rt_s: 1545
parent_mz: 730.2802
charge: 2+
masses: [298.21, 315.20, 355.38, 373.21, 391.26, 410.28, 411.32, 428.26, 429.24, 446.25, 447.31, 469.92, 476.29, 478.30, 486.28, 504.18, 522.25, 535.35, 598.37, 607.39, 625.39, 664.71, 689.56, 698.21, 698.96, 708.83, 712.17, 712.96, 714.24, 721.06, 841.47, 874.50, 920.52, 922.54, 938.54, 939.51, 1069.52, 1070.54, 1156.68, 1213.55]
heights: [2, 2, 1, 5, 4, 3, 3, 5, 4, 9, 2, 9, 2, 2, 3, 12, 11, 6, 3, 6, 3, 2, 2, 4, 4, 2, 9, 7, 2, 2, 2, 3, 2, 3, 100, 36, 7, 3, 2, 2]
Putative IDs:
- MDGSMPSEM(ox)ESSR - 0.99
PTMs: oxidation on M9
Elemental formula: C54H90N16O25S3
Monoisotopic mass: 1458.5425 Da
Precursor mass error: +2.3 ppm
Matched intensity: 72%
Bonds covered: 7 of 12
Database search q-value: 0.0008
Observed mass: 1458.546 Da
Marked peaks:
ion	m/z
y4	478.30
y5	625.39
y7	841.47
y8	938.54
y8^2+	469.92
y9	1069.52
y9^2+	535.35
y10	1156.68
y11	1213.55
b4	391.26
b5	522.25
y8-H2O	920.52
y11-H2O^2+	598.37
b4-H2O	373.21
b5-H2O	504.18
y8 isotope	939.51
y9 isotope	1070.54

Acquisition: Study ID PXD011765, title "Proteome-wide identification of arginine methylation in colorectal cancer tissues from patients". The sample was taken from Homo sapiens. Sample conditions: material: colon tumour tissue, pooled from 10 patients; clinical group: colorectal cancer stage II and III. The digest was prepared with trypsin. These are CID spectra acquired on LTQ Orbitrap Velos. Low-resolution MS/MS; allow 0.5 m/z on fragment masses.